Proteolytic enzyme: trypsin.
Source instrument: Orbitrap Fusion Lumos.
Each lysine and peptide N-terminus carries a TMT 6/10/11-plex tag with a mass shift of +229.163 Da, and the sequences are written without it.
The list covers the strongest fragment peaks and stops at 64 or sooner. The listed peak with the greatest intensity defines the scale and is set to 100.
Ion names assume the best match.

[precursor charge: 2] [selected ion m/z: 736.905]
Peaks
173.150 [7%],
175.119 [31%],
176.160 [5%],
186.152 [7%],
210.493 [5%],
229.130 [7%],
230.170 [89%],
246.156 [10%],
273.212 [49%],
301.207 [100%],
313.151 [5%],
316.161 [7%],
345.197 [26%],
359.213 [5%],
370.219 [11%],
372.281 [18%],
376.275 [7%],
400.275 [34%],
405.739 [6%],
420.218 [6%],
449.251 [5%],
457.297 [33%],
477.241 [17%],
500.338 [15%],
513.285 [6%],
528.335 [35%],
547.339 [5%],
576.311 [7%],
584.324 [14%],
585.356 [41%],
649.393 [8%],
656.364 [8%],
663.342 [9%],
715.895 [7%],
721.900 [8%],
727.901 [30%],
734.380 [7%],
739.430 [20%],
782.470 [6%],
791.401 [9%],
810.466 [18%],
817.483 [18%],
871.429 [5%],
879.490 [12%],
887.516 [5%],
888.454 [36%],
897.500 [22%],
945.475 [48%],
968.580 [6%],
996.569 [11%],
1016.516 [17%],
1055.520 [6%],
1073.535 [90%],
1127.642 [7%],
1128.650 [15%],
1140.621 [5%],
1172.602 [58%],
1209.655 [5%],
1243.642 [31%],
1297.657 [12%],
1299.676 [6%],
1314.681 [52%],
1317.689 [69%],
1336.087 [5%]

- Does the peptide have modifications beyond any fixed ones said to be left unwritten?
  Negative.

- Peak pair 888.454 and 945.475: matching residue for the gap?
  With a residue mass of 57.021, glycine (G) matches the gap of 57.021.

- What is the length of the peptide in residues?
  Its length is 15 residues.

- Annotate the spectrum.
  175.119  y1
246.156  y2
420.218  y4
477.241  y5
576.311  y6
663.342  y7
734.380  y8
791.401  y9
888.454  y10
945.475  y11
1016.516  y12
1073.535  y13
1172.602  y14
301.207  b1
400.275  b2
457.297  b3
528.335  b4
585.356  b5
739.430  b7
810.466  b8
897.500  b9
996.569  b10
1140.621  b12
229.130  y2-NH3
316.161  y3-NH3
871.429  y10-NH3
1055.520  y13-H2O
879.490  b9-H2O
273.212  a1
372.281  a2
500.338  a4
782.470  a8
968.580  a10
727.901  prec-H2O^2
313.151  int(PGAS)
230.170  whole tag

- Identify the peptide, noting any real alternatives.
  AVGAGPGASVGSSAR
Certainty: very strong

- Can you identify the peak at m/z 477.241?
  m/z 477.241: y5, the last 5 residues (GSSAR), charge 1+.